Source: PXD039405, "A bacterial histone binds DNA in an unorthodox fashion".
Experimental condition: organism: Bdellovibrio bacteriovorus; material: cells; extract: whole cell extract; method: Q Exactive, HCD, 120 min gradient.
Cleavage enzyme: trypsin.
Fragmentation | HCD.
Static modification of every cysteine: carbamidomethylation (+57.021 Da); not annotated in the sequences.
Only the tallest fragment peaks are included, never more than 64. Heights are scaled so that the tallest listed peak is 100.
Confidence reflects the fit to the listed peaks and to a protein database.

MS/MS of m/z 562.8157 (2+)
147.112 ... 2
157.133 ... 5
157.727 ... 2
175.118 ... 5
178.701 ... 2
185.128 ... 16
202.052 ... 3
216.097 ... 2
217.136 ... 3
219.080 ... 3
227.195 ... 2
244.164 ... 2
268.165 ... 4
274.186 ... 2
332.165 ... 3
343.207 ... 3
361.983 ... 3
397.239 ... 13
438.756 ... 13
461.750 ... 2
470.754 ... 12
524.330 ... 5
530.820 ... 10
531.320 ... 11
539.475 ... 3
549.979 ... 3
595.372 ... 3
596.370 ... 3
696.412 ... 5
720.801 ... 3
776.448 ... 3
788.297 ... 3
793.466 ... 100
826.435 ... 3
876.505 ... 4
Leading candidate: IAM(+15.99)PTAHLVR [secure, 99%]
PTMs: oxidation on M3
Calculated monoisotopic mass: 1123.6172 Da
Matched intensity: 76%
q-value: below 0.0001
Residues the ladder does not order: I1-A2, H7-L8
Fragment assignments: 157.13 -> a2; 175.12 -> y1; 185.13 -> b2; 219.08 -> int AM(+15.99); 268.17 -> b3-CH4SO; 274.19 -> y2; 332.17 -> b3; 397.24 -> y7²⁺; 438.76 -> y8-CH4SO²⁺; 461.75 -> y8-H2O²⁺; 470.75 -> y8²⁺; 524.33 -> y4; 595.37 -> y5; 696.41 -> y6; 776.45 -> y7-NH3; 793.47 -> y7; 876.51 -> y8-CH4SO